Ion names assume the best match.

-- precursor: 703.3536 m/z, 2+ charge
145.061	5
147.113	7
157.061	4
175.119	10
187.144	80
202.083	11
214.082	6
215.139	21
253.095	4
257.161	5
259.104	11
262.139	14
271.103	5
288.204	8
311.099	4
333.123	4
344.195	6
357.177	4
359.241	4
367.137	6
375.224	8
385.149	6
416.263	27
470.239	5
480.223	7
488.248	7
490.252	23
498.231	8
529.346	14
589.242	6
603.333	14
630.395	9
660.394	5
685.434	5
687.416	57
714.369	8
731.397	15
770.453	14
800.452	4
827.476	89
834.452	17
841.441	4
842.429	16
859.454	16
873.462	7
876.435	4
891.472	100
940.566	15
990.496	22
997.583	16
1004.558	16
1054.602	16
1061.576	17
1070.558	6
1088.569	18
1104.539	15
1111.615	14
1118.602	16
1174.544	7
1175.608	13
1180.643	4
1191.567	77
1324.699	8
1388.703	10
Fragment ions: y1 +K (147.113); y2 +D (262.139); y3 +L (375.224); y4 +D (490.252); y5 +I (603.333); y6 +Q (731.397); y7 +Q (859.454); y8 +M (990.496); y9 +N (1104.539); y10 +S (1191.567); b2 +TL (215.139); y6-NH3 (714.369); y7-H2O (841.441); y7-NH3 (842.429); y10-NH3 (1174.544); a2 (187.144); internal SNM (333.123); internal QID (357.177)
Interpretation: TLSNMQQIDLDK
Estimated confidence: 99%
Competing matches: n/a
Modifications: none
Formula: C58H100N16O22S
Precursor error: +0.5 ppm
Cleavages seen: 10 of 11
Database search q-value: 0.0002
Measured neutral mass: 1404.693 Da

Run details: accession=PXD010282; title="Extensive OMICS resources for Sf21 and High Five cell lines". The study covers Spodoptera frugiperda and Trichoplusia ni. Experimental condition: strain: High Five; material: cells; extract: tryptic peptides, high pH reversed-phase prefractionated; method: MaxQuant Andromeda peak list, HCD FTMS. Proteins were cut into peptides with trypsin. Where isotope peaks gave a fragment's charge, it was converted to its singly charged m/z.